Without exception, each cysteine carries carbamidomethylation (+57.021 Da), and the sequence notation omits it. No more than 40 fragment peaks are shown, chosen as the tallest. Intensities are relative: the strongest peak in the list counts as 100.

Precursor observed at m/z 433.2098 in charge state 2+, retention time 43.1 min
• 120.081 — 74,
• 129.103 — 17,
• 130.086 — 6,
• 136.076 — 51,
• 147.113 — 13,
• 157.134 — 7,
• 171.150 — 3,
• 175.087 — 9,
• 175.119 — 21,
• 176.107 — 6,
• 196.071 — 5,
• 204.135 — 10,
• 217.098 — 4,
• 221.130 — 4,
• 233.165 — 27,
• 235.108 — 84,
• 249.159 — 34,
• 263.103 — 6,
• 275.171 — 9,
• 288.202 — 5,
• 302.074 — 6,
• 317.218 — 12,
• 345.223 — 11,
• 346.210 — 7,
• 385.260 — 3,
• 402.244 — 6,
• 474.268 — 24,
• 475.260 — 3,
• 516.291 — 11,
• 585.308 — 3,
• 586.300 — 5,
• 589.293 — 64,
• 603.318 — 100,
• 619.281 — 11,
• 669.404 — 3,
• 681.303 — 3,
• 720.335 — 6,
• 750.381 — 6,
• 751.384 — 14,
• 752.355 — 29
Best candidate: DFSNNLR
Assignment confidence: very strong, 99%
Precursor error: -4.5 ppm; Explained intensity: 44%; From protein: ATP-dependent DNA helicase (BSQ49_01095, A0A3S6QM28); Location: 44-50
Interpreted peaks:
  603.32 y5
  235.11 a2
  120.08 Imm-F
  175.12 y1
  516.29 y4
  402.24 y3
  263.10 b2
  750.38 y6
  586.30 y5-17
  288.20 y2
  585.31 y5-18
Probable co-eluting peptide: LYDEGIR (2+, m/z 433.22): y3 345.22, y4 474.27, y5 589.29, y6 752.36

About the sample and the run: Experimental condition: organism: Liquorilactobacillus hordei; strain: TMW 1.1822; material: whole culture cells; treatment: none (single culture); time: 10 hour; medium: water kefir medium. Peptides were generated by digestion with trypsin. Fragmentation: HCD; instrument: Q Exactive HF.